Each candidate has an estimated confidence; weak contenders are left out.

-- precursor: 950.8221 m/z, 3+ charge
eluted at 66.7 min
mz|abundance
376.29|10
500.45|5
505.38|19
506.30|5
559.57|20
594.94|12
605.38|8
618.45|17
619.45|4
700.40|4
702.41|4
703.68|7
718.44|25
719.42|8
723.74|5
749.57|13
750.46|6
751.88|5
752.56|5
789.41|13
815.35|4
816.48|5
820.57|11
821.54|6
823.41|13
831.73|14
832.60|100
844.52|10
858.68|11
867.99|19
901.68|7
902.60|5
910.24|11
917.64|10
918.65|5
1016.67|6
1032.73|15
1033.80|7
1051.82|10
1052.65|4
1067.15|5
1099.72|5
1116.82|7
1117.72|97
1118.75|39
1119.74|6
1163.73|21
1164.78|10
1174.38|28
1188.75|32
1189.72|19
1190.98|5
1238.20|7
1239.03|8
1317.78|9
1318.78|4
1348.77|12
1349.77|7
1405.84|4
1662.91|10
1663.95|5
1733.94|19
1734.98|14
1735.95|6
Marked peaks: y1 (376.29); y2 (505.38); y2 M+1 (506.30); y8++ (559.57); y9++ (594.94); b3 (605.38); y3 (618.45); y3 M+1 (619.45); b4-H2O (700.40); b11++ (703.68); b4 (718.44); b4 M+1 (719.42); y11++ (723.74); y4 (749.57); y4 M+1 (750.46); y12++ (751.88); y5 (820.57); y5 M+1 (821.54); b5 (832.60); y14++ (844.52); b14-H2O++ (858.68); y15++ (910.24); a6 (917.64); b7 (1032.73); b7 M+1 (1033.80); b18++ (1051.82); y18++ (1067.15); y8-H2O (1099.72); y8 (1117.72); y8 M+1 (1118.75); b8 (1163.73); b8 M+1 (1164.78); y9 (1188.75); y9 M+1 (1189.72); b21++ (1238.20); y10 (1317.78); y10 M+1 (1318.78); b10 (1348.77); b10 M+1 (1349.77); b11 (1405.84); b13 (1662.91); b13 M+1 (1663.95); b14 (1733.94); b14 M+1 (1734.98)
Match: [+229.1629]-NNFINISMGQGQEAPAEAMIEK[+229.1629]
Confidence: very strong
Monoisotopic mass: 2849.4457 Da
Share of listed intensity explained: 80%
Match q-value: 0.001
Protein's organism: Pelagomonas calceolata
Residues the ladder does not order: N1-F3, I6-S7, G9-Q10, P15-E17

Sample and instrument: Material from Pelagomonas calceolata was analysed. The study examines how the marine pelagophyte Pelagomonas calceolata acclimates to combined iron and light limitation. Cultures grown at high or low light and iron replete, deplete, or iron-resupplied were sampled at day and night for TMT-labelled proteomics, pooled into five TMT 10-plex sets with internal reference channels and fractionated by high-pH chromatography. Sample conditions: strain: CCMP1756; material: cells; medium: Aquil synthetic seawater; mixed conditions: iron replete, deplete and resupply at high and low light, day and night, plus pooled reference; fraction: 10. Digestion of the proteins employed trypsin. Instrument and fragmentation method: LTQ Orbitrap Velos, CID. Fragments were measured at unit resolution, so match them within 0.5 m/z.